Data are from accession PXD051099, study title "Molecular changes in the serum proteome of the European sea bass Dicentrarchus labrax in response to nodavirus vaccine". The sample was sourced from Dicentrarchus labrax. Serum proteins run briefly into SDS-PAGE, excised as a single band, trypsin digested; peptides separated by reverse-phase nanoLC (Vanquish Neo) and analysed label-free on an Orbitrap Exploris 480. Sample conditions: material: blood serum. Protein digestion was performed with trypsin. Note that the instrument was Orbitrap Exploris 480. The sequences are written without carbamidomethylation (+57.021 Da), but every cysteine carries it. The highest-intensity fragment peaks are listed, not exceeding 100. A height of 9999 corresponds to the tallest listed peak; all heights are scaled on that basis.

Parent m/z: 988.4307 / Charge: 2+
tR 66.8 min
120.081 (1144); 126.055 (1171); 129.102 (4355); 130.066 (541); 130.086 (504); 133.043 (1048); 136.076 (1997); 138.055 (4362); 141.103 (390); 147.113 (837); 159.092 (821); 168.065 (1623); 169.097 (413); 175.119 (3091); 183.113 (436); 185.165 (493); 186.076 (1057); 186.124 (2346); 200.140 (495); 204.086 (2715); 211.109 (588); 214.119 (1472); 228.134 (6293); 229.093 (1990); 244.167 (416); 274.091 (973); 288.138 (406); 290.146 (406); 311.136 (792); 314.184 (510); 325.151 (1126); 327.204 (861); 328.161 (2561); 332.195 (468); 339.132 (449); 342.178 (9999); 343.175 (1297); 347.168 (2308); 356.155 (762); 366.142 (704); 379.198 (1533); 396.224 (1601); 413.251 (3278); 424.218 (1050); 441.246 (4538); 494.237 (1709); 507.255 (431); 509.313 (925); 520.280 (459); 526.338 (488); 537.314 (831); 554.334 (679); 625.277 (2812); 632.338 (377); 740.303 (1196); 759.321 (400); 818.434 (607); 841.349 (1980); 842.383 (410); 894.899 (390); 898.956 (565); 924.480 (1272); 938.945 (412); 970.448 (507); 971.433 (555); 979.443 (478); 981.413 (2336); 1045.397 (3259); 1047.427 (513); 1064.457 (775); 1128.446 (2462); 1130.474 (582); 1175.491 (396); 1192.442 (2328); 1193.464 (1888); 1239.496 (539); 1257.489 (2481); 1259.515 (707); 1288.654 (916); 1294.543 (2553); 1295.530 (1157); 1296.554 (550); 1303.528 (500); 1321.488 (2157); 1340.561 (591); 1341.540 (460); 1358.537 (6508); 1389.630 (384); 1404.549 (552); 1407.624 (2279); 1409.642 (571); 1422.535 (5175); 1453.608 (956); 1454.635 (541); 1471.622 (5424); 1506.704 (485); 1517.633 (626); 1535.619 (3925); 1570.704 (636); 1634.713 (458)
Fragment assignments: immonium F at 120.081, y(1)+ at 175.119, int. NV-CO at 186.124, a(2)+ at 200.140, b(2)-NH3+ at 211.109, int. NV at 214.119, b(2)+ at 228.134, int. NN at 229.093, y(2)+ at 290.146, a(3)+ at 314.184, b(3)-NH3+ at 325.151, int. NVL at 327.204, int. NNV at 328.161, b(3)+ at 342.178, y(3)+ at 347.168, a(4)+ at 413.251, b(4)-NH3+ at 424.218, b(4)+ at 441.246, y(4)+ at 494.237, a(5)+ at 526.338, b(5)+ at 554.334, y(5)+ at 625.277, y(6)+ at 740.303, y(7)+ at 841.349, b(9)-CH4SO+ at 924.480, y(9)-CH4SO+ at 981.413, y(10)-CH4SO+ at 1128.446, y(10)+ at 1192.442, y(11)-CH4SO+ at 1257.489, y(11)+ at 1321.488, y(12)-CH4SO+ at 1358.537, y(12)+ at 1422.535, y(13)-CH4SO+ at 1471.622, y(13)+ at 1535.619
Potential peptides:
#1 LNNVLTEM(+15.99)GM(+15.99)TDMFGDR, confident
Elemental formula: C80H130N22O30S3; Theoretical neutral mass: 1974.8485 Da; Mass error: -0.9 ppm; Bonds covered: 13 of 16; Source protein: Thyroxine-binding globulin (LOC127375470, A0A8P4KNY5); Position in protein: 319-335; Organism: Dicentrarchus labrax; Measured neutral mass: 1974.847 Da